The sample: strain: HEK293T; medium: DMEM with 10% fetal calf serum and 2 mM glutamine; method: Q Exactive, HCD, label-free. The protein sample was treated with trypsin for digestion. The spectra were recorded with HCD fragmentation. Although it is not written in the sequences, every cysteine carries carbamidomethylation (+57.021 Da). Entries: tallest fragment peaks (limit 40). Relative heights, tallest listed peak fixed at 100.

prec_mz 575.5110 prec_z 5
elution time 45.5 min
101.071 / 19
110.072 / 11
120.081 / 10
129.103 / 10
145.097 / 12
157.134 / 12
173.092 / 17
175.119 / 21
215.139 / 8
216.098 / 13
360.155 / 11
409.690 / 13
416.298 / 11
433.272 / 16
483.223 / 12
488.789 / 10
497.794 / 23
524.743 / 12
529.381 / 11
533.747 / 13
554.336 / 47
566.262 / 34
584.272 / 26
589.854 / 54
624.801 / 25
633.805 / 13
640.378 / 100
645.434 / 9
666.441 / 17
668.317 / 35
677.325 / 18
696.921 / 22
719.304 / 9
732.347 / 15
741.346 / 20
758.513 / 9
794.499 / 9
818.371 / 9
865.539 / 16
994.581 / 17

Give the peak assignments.
101.07 = Q immonium; 110.07 = H immonium; 120.08 = F immonium; 145.10 = int(TA-CO); 173.09 = int(TA); 175.12 = y1; 215.14 = int(IT); 216.10 = int(SQ); 360.16 = b7++; 409.69 = b8++; 416.30 = y3; 433.27 = y7++; 483.22 = b9++; 488.79 = y8-H2O++; 497.79 = y8++; 524.74 = b10-H2O++; 529.38 = y4; 533.75 = b10++; 554.34 = y9++; 584.27 = b11++; 589.85 = y10++; 624.80 = b12-H2O++; 633.81 = b12++; 640.38 = y11++; 666.44 = y5; 668.32 = b13-H2O++; 677.33 = b13++; 696.92 = y12++; 719.30 = b7; 732.35 = b14-H2O++; 741.35 = b14++; 794.50 = y6; 818.37 = b8; 865.54 = y7; 994.58 = y8

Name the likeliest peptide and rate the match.
#1 AAAHCAHVFTTVSQITAIEAQHLLKR, 0.99